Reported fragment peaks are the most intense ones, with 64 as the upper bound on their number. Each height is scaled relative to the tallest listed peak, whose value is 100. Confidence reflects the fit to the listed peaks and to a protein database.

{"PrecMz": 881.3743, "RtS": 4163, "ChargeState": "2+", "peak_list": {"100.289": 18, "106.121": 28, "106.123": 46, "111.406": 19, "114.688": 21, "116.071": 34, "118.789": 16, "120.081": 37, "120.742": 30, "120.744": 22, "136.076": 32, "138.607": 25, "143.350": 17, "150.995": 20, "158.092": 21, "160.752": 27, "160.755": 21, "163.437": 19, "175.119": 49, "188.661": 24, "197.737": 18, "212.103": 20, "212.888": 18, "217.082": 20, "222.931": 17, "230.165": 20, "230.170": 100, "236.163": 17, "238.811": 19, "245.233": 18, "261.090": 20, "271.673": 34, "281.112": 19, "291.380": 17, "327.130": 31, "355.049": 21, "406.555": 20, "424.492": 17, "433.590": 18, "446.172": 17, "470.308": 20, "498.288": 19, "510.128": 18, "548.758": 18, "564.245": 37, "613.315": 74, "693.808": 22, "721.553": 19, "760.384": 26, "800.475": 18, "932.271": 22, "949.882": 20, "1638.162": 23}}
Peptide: (tmt)-GPNDFYC(cam)DEMER, 90%
Molecular formula: C71[13C]4H109N18[15N]O26S2 | Monoisotopic mass: 1760.7337 Da | Precursor mass error: +0.2 ppm | Matched intensity: 32% | Bonds covered: 5 of 11 | Protein match: T-complex protein 1 subunit alpha (CCT1, P12613) | Organism: Drosophila melanogaster | Order not fixed by the main ion series: G1-N3, Y6-D8, E9-E11
Fragment assignments: imm. F at 120.081, imm. Y at 136.076, y1-NH3 at 158.092, y1 at 175.119, cleaved tag at 230.170, internal PND at 327.130, b3 at 498.288, y4 at 564.245, b4 at 613.315, b5 at 760.384

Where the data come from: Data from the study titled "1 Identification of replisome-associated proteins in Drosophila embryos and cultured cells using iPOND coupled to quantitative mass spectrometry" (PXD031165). The analysed material came from Drosophila melanogaster. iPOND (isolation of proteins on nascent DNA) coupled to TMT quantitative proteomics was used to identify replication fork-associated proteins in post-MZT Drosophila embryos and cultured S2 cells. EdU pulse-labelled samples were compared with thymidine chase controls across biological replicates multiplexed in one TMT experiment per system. Sample details: material: whole embryos; time: 3-5 h after egg laying (post-MZT); extract: iPOND streptavidin pull-down of EdU-labelled nascent chromatin; multiplexed conditions: EdU pulse and thymidine chase replicates. Enzyme used for proteolysis: trypsin. Method used for fragmentation: HCD.